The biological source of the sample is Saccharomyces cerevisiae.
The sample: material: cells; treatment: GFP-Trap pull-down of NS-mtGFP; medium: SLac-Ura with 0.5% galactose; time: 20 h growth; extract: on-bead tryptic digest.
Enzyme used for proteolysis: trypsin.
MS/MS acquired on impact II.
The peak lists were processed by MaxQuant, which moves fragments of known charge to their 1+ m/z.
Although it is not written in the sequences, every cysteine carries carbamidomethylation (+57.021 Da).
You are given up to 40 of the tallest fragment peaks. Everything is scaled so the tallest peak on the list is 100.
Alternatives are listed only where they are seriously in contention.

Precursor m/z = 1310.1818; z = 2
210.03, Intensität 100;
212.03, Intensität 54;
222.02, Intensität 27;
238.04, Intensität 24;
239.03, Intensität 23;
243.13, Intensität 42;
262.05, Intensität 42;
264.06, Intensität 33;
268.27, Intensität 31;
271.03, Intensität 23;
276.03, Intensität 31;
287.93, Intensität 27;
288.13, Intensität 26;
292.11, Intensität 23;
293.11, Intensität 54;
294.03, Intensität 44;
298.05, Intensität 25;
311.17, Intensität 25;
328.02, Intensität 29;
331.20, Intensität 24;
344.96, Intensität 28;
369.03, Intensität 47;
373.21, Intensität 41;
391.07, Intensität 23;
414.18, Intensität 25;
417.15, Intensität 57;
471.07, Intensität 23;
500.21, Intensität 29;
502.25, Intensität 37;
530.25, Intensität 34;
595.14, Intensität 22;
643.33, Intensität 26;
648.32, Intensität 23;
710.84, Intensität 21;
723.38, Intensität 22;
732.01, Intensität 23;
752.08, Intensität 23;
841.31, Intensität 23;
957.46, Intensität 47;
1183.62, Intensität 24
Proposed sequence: ITDAELENAIIVSKPALGSCLYEL
Match confidence: 60%
Neutral mass: 2618.349 Da
Peak identities:
210.03, Intensität 100 (none);
212.03, Intensität 54 (none);
222.02, Intensität 27 (none);
238.04, Intensität 24 (none);
239.03, Intensität 23 (none);
243.13, Intensität 42 (none);
262.05, Intensität 42 (none);
264.06, Intensität 33 (none);
268.27, Intensität 31 (none);
271.03, Intensität 23 (none);
276.03, Intensität 31 (none);
287.93, Intensität 27 (none);
288.13, Intensität 26 (none);
292.11, Intensität 23 (none);
293.11, Intensität 54 (none);
294.03, Intensität 44 (none);
298.05, Intensität 25 (none);
311.17, Intensität 25 (none);
328.02, Intensität 29 (none);
331.20, Intensität 24 (none);
344.96, Intensität 28 (none);
369.03, Intensität 47 (none);
373.21, Intensität 41 (none);
391.07, Intensität 23 (none);
414.18, Intensität 25 (none);
417.15, Intensität 57 (none);
471.07, Intensität 23 (none);
500.21, Intensität 29 (none);
502.25, Intensität 37 (a5);
530.25, Intensität 34 (b5);
595.14, Intensität 22 (none);
643.33, Intensität 26 (b6);
648.32, Intensität 23 (none);
710.84, Intensität 21 (none);
723.38, Intensität 22 (none);
732.01, Intensität 23 (none);
752.08, Intensität 23 (none);
841.31, Intensität 23 (none);
957.46, Intensität 47 (b9);
1183.62, Intensität 24 (b11)